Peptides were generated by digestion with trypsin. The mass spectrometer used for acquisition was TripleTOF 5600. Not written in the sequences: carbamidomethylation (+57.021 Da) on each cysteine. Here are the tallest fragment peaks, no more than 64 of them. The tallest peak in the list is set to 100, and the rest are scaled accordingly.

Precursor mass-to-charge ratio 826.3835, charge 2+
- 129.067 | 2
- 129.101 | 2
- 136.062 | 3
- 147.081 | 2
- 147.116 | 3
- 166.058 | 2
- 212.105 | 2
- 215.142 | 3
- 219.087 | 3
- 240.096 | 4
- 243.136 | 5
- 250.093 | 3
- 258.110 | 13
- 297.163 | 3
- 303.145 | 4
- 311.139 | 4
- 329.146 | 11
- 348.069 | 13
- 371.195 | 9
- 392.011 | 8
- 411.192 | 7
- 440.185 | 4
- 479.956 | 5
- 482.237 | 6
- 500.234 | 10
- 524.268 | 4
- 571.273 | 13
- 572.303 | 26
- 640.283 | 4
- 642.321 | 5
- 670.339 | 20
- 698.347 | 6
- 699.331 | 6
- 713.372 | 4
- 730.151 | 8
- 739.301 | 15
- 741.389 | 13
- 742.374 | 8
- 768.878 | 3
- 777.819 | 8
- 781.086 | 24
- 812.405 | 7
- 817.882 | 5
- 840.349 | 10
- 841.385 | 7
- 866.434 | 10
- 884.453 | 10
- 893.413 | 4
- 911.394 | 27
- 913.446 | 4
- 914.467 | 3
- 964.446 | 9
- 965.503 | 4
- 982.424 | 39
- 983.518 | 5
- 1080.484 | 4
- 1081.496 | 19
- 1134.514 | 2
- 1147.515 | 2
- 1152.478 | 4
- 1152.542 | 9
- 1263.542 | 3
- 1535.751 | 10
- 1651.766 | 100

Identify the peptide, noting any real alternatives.
LEQEAVAATS(ph)PAQEK
Assignment confidence: 0.98

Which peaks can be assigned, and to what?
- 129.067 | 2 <none>
- 129.101 | 2 <y1-H2O>
- 136.062 | 3 <none>
- 147.081 | 2 <none>
- 147.116 | 3 <none>
- 166.058 | 2 <none>
- 212.105 | 2 <none>
- 215.142 | 3 <a2>
- 219.087 | 3 <none>
- 240.096 | 4 <internal EQ-H2O>
- 243.136 | 5 <b2>
- 250.093 | 3 <none>
- 258.110 | 13 <internal EQ>
- 297.163 | 3 <none>
- 303.145 | 4 <none>
- 311.139 | 4 <none>
- 329.146 | 11 <internal QEA>
- 348.069 | 13 <none>
- 371.195 | 9 <b3>
- 392.011 | 8 <none>
- 411.192 | 7 <none>
- 440.185 | 4 <none>
- 479.956 | 5 <none>
- 482.237 | 6 <none>
- 500.234 | 10 <b4>
- 524.268 | 4 <none>
- 571.273 | 13 <b5>
- 572.303 | 26 <y5>
- 640.283 | 4 <none>
- 642.321 | 5 <none>
- 670.339 | 20 <b6>
- 698.347 | 6 <none>
- 699.331 | 6 <none>
- 713.372 | 4 <none>
- 730.151 | 8 <none>
- 739.301 | 15 <y6>
- 741.389 | 13 <b7>
- 742.374 | 8 <y7-H3PO4>
- 768.878 | 3 <none>
- 777.819 | 8 <none>
- 781.086 | 24 <none>
- 812.405 | 7 <b8>
- 817.882 | 5 <p-NH3 2+>
- 840.349 | 10 <y7>
- 841.385 | 7 <none>
- 866.434 | 10 <none>
- 884.453 | 10 <y9-H3PO4>
- 893.413 | 4 <none>
- 911.394 | 27 <y8>
- 913.446 | 4 <b9>
- 914.467 | 3 <none>
- 964.446 | 9 <none>
- 965.503 | 4 <none>
- 982.424 | 39 <y9>
- 983.518 | 5 <y10-H3PO4>
- 1080.484 | 4 <none>
- 1081.496 | 19 <y10>
- 1134.514 | 2 <y11-H2O>
- 1147.515 | 2 <none>
- 1152.478 | 4 <none>
- 1152.542 | 9 <y11>
- 1263.542 | 3 <y12-H2O>
- 1535.751 | 10 <none>
- 1651.766 | 100 <p>